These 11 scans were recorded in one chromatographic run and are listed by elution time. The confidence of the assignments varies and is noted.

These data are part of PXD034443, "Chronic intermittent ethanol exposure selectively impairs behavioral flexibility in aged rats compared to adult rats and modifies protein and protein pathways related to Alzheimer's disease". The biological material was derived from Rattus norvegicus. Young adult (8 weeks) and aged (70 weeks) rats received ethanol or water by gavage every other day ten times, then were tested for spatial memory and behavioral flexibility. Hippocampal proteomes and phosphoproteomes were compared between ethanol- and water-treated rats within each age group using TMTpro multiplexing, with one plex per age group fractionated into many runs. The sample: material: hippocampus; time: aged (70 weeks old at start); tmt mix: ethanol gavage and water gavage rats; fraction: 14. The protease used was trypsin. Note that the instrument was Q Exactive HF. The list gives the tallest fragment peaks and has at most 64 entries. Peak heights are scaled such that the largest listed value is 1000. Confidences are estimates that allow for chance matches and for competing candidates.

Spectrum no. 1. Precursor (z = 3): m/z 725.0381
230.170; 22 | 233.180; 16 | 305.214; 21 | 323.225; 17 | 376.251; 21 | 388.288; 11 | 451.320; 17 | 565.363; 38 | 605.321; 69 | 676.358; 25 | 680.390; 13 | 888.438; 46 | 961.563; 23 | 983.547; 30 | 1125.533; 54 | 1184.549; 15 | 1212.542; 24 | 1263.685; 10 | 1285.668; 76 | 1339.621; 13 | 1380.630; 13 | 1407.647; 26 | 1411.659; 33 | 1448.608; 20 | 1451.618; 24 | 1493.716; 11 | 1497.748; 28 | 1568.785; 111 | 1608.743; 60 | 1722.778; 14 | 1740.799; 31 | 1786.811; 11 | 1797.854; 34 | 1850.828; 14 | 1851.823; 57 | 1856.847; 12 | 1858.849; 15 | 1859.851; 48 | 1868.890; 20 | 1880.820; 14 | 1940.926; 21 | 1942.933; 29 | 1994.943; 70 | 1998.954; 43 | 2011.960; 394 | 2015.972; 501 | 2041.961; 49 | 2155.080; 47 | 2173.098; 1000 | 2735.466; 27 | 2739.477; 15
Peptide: [+304.2071]-AGGDAPDSSQPALDNK[+304.2071] + a sodium ion in place of a proton (+21.982 Da) (site open)
ID confidence: 0.90
Neutral mass: 2172.092 Da
Explained peaks: y1 = 451.320 | y2 = 565.363 | y3 = 680.390 | y6 = 961.563 | y9 = 1263.685 | y11 = 1497.748 | y12 = 1568.785 | y15 = 1797.854 | b1 = 376.251 | b4 = 605.321 | b5 = 676.358 | b10 = 1212.542 | b12 = 1380.630 | b13 = 1493.716 | b14 = 1608.743 | b15 = 1722.778 | a10 = 1184.549 | parent = 2173.098 | tag ion = 305.214

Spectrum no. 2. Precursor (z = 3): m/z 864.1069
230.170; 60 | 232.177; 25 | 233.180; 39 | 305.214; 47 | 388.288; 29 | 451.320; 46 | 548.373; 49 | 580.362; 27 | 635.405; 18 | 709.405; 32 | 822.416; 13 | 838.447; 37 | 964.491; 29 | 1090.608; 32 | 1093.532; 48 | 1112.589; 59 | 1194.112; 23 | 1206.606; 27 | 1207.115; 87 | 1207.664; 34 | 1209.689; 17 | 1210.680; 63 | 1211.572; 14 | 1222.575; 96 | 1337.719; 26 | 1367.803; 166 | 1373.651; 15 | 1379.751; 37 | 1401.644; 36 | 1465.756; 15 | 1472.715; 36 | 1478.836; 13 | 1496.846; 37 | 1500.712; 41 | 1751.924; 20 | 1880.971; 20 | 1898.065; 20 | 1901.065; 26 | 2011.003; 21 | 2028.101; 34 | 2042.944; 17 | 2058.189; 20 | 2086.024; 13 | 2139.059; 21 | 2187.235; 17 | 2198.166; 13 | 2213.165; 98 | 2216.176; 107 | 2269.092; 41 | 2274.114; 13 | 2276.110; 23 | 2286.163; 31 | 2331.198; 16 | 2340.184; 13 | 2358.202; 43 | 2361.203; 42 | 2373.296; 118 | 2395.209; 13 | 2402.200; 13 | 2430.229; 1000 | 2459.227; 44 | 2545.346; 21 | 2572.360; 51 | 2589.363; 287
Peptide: no reliable match
Neutral mass: 2589.299 Da

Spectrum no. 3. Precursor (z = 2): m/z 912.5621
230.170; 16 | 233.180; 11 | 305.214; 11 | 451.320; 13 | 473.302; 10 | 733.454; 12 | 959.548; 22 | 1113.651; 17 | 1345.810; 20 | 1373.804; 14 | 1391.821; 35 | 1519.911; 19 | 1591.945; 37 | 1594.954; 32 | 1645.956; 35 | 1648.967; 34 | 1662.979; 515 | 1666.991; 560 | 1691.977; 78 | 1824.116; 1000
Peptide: [+304.2071]-QK[+304.2071]PEFLK[+304.2071], carrying a sodium ion in place of a proton (+21.982 Da) at an undetermined site
ID confidence: 0.40
Neutral mass: 1823.110 Da
Explained peaks: y1 = 451.320 | y5 = 959.548 | b4 = 1113.651 | b6 = 1373.804 | a6 = 1345.810 | parent = 1824.116 | tag ion = 305.214

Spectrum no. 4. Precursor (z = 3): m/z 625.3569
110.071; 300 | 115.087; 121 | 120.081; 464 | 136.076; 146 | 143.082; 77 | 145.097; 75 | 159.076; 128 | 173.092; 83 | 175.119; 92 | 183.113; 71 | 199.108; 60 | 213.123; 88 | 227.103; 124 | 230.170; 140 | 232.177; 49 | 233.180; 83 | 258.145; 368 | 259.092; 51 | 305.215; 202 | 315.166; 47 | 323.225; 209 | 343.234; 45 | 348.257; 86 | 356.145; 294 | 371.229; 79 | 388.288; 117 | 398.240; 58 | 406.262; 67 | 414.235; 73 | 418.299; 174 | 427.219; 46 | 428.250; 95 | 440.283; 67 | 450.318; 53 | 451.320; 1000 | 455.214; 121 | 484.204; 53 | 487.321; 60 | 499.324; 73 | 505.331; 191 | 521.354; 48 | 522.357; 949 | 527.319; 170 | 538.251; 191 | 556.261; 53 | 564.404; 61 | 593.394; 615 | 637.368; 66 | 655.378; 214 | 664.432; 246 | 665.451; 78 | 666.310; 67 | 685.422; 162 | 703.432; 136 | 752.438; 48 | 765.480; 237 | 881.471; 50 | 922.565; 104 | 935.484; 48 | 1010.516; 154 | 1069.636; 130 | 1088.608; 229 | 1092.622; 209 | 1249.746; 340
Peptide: TGVIGVQPEEVTAAAK[+304.2071]
ID confidence: 0.99
Monoisotopic mass: 1873.0481 Da
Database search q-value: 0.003
Neutral mass: 1873.049 Da
Order taken from the database: T1-G2
Explained peaks: y1 = 451.320 | y2 = 522.357 | y3 = 593.394 | y4 = 664.432 | y5 = 765.480 | b2 = 159.076 | b3 = 258.145 | b4 = 371.229 | b5 = 428.250 | b6 = 527.319 | b7 = 655.378 | b8 = 752.438 | b9 = 881.471 | b10 = 1010.516 | y2-NH3 = 505.331 | b7-H2O = 637.368 | a4 = 343.234 | a6 = 499.324 | AA-CO internal = 115.087 | AA internal = 143.082 | TA-CO internal = 145.097 | TA internal = 173.092 | PE-CO internal = 199.108 | PE internal = 227.103 | EE internal = 259.092 | TAAA internal = 315.166 | PEE internal = 356.145 | IGVQ internal = 398.240 | PEEV internal = 455.214 | QPEE internal = 484.204 | PEEVT internal = 556.261 | tag ion = 305.215

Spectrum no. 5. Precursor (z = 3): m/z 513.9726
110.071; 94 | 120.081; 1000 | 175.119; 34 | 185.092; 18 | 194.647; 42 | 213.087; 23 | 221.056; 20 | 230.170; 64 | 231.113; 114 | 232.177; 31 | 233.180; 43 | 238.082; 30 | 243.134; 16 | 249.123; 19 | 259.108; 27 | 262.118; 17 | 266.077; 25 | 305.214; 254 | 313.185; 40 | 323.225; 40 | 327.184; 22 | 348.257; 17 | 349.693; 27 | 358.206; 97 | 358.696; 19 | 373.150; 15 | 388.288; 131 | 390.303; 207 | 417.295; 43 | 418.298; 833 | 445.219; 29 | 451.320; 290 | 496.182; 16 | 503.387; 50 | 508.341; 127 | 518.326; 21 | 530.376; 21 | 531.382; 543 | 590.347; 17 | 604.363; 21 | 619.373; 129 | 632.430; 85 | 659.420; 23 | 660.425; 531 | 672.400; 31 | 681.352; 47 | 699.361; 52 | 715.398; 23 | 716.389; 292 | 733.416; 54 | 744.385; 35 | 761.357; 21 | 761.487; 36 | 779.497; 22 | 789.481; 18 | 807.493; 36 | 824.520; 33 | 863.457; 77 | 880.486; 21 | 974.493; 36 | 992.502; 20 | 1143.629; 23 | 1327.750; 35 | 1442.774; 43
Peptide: [+304.2071]-LLEFN[-17.0265]QGK[+304.2071]
ID confidence: 0.60
Not ruled out: [+304.2071]-LLEFNQ[-17.0265]GK[+304.2071] (0.15)
Positional isomers that this scan does not fully resolve.
Neutral mass: 1538.896 Da
Explained peaks, taking the likeliest candidate: y1 = 451.320 | y2 = 508.341 | y4 = 733.416 | y5 = 880.486 | b1 = 418.298 | b2 = 531.382 | b3 = 660.425 | b4 = 807.493 | y3-NH3 = 619.373 | y4-NH3 = 716.389 | y4-NH3++ = 358.696 | y5-NH3 = 863.457 | y6-NH3 = 992.502 | b4-H2O = 789.481 | a1 = 390.303 | a2 = 503.387 | a3 = 632.430 | a4 = 779.497 | LE internal = 243.134 | FN[-17.0265]Q internal = 373.150 | imm(F) = 120.081 | tag ion = 305.214

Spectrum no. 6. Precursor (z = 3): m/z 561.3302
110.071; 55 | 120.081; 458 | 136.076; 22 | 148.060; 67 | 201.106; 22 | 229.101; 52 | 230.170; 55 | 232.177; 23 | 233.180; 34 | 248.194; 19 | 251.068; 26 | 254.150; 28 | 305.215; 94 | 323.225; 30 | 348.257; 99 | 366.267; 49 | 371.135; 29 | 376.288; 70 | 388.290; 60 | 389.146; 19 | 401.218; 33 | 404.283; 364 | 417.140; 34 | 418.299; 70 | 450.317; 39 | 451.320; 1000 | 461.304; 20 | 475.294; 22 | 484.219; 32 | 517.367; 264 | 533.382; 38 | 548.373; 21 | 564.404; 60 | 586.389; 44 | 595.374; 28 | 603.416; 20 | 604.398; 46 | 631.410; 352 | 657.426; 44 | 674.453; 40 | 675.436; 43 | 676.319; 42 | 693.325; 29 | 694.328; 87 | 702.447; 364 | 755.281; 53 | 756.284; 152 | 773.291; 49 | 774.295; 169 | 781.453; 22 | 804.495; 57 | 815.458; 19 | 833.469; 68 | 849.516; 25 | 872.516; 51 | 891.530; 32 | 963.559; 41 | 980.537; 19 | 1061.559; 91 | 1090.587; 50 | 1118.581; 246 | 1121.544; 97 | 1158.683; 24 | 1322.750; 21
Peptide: [+304.2071]-VINAFN[-17.0265]DGLK[+304.2071]
ID confidence: 0.45
Neutral mass: 1680.969 Da
Explained peaks: y1 = 451.320 | y2 = 564.404 | y5 = 833.469 | y6 = 980.537 | b1 = 404.283 | b2 = 517.367 | b3 = 631.410 | b4 = 702.447 | b5 = 849.516 | b7 = 1061.559 | b8 = 1118.581 | y3-NH3 = 604.398 | y5-H2O = 815.458 | a1 = 376.288 | a3 = 603.416 | a4 = 674.453 | a8 = 1090.587 | FN[-17.0265]DG internal = 417.140 | imm(F) = 120.081 | tag ion = 305.215

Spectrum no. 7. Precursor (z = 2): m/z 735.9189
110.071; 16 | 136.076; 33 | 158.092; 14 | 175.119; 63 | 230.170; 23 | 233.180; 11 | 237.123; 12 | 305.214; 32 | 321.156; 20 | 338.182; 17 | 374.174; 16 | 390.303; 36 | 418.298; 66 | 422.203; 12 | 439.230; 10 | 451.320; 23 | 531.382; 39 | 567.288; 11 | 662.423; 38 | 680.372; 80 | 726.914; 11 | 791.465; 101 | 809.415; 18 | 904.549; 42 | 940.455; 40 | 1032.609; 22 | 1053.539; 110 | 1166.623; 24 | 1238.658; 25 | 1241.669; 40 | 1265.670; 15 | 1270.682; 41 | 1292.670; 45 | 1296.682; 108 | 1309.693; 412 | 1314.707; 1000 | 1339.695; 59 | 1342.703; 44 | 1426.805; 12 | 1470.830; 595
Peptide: [+304.2071]-ILMELQTYR
ID confidence: 0.99
Monoisotopic mass: 1469.8237 Da
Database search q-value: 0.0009
Neutral mass: 1469.823 Da
Order taken from the database: none
Explained peaks: y1 = 175.119 | y2 = 338.182 | y3 = 439.230 | y4 = 567.288 | y5 = 680.372 | y6 = 809.415 | y7 = 940.455 | y8 = 1053.539 | b1 = 418.298 | b2 = 531.382 | b3 = 662.423 | b4 = 791.465 | b5 = 904.549 | b6 = 1032.609 | y1-NH3 = 158.092 | y2-NH3 = 321.156 | y3-NH3 = 422.203 | a1 = 390.303 | parent-H2O++ = 726.914 | parent = 1470.830 | LME internal = 374.174 | imm(Y) = 136.076 | tag ion = 305.214

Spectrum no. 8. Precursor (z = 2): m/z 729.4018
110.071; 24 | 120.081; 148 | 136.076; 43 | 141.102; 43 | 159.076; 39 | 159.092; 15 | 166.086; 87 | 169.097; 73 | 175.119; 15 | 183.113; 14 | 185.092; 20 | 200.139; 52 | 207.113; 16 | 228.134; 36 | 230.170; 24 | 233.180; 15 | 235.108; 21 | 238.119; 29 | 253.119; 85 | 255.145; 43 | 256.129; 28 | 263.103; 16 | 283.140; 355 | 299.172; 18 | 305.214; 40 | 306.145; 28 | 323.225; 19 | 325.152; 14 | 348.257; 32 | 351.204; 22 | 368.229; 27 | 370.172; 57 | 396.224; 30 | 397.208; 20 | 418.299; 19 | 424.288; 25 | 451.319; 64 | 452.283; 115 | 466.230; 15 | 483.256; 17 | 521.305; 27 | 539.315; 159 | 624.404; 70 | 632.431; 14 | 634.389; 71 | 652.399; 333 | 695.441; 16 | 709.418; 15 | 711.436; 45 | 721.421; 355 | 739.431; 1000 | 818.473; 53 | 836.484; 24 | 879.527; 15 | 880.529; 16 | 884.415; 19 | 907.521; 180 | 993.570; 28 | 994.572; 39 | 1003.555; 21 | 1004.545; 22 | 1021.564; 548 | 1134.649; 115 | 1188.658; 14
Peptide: [+304.2071]-FSISPANIASF
ID confidence: 0.99
Monoisotopic mass: 1456.7887 Da
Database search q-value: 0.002
Neutral mass: 1456.789 Da
Order taken from the database: none
Explained peaks: y1 = 166.086 | y2 = 253.119 | b1 = 452.283 | b2 = 539.315 | b3 = 652.399 | b4 = 739.431 | b5 = 836.484 | b6 = 907.521 | b7 = 1021.564 | b8 = 1134.649 | y2-H2O = 235.108 | y3-H2O = 306.145 | b2-H2O = 521.305 | b3-H2O = 634.389 | b4-H2O = 721.421 | b5-H2O = 818.473 | b7-H2O = 1003.555 | b7-NH3 = 1004.545 | b9-NH3 = 1188.658 | a1 = 424.288 | a3 = 624.404 | a4 = 711.436 | a6 = 879.527 | a7 = 993.570 | PA-CO internal = 141.102 | AS internal = 159.076 | PA internal = 169.097 | SP internal = 185.092 | NI-CO internal = 200.139 | NI internal = 228.134 | SPA-H2O internal = 238.119 | SPA internal = 256.129 | PAN internal = 283.140 | ANI internal = 299.172 | SPAN internal = 370.172 | PANI internal = 396.224 | imm(F) = 120.081 | tag ion = 305.214 | a6 isotope = 880.529

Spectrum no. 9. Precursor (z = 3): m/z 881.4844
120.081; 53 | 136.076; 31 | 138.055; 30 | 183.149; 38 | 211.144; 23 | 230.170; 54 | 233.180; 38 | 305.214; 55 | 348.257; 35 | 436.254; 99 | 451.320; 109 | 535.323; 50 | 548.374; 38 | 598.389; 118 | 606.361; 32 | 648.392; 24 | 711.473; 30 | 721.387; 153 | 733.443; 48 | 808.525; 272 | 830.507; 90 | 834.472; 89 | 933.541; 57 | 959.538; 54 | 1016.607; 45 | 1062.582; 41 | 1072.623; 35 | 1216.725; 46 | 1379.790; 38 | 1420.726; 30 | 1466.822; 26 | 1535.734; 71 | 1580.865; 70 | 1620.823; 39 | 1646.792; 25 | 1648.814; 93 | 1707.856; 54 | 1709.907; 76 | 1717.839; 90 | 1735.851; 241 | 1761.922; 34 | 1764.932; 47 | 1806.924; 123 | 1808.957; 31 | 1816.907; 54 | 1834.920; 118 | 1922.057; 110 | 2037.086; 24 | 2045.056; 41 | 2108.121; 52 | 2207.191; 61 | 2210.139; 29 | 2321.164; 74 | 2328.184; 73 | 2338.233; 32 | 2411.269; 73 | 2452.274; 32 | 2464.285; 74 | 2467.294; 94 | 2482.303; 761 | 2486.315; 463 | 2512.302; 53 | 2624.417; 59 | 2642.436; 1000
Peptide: unidentified
Neutral mass: 2641.431 Da

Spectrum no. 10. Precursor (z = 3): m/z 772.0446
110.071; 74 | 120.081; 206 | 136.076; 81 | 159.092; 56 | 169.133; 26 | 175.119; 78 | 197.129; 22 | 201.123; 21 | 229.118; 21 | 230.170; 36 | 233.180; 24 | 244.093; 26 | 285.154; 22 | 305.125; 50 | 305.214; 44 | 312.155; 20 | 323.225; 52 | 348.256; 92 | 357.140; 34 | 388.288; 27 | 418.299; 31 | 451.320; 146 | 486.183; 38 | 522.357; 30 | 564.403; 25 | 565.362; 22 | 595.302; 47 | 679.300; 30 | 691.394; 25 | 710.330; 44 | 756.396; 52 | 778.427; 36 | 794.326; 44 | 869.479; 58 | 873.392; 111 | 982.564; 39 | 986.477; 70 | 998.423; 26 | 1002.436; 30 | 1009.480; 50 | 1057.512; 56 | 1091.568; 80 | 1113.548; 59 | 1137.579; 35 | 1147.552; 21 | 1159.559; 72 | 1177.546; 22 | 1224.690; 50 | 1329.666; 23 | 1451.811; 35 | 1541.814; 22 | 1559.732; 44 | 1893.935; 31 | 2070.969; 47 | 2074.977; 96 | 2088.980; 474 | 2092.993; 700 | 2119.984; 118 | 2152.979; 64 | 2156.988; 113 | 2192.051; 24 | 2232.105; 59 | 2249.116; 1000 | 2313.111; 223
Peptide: unassigned
Neutral mass: 2313.112 Da

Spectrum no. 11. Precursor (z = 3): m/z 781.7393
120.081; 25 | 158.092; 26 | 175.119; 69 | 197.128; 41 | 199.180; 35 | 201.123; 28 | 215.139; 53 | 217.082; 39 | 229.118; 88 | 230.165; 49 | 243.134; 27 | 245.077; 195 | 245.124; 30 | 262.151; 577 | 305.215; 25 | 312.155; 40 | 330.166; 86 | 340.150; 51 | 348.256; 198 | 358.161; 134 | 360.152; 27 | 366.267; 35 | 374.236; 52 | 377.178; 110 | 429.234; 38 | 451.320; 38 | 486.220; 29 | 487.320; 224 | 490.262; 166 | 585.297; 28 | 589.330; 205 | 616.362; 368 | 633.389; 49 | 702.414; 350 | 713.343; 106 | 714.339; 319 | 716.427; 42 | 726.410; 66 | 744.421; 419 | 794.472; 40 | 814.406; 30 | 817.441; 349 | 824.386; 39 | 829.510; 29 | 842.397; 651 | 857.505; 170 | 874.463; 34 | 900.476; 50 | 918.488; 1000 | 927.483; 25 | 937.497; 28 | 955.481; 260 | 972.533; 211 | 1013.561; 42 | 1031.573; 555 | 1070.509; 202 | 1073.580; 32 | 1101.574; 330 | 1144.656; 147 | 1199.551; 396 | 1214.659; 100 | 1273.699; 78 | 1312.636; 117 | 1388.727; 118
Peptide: [+304.2071]-S[+79.9663]LEQLDELITDLVIDSR
ID confidence: 0.98
Monoisotopic mass: 2342.1943 Da
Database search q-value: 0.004
Neutral mass: 2342.196 Da
Order taken from the database: S1-L2
Explained peaks: y1 = 175.119 | y2 = 262.151 | y3 = 377.178 | y4 = 490.262 | y5 = 589.330 | y6 = 702.414 | y7 = 817.441 | y8 = 918.488 | y9 = 1031.573 | y10 = 1144.656 | y11 = 1273.699 | y12 = 1388.727 | b2 = 585.297 | b3 = 714.339 | b4 = 842.397 | b5 = 955.481 | b6 = 1070.509 | b7 = 1199.551 | b8 = 1312.636 | y1-NH3 = 158.092 | y2-NH3 = 245.124 | y3-NH3 = 360.152 | y8-H2O = 900.476 | y9-H2O = 1013.561 | b2-H3PO4 = 487.320 | b3-H3PO4 = 616.362 | b4-H3PO4 = 744.421 | b4-H2O = 824.386 | b5-H3PO4 = 857.505 | b6-H3PO4 = 972.533 | b7-H3PO4 = 1101.574 | b8-H3PO4 = 1214.659 | a4 = 814.406 | a5 = 927.483 | IT-H2O internal = 197.128 | LD-CO internal = 201.123 | IT internal = 215.139 | TD internal = 217.082 | LD internal = 229.118 | LE internal = 243.134 | DE internal = 245.077 | ITD-H2O internal = 312.155 | ITD internal = 330.166 | LDE-H2O internal = 340.150 | LDE internal = 358.161 | TDLV internal = 429.234 | EQLD internal = 486.220 | tag ion = 305.215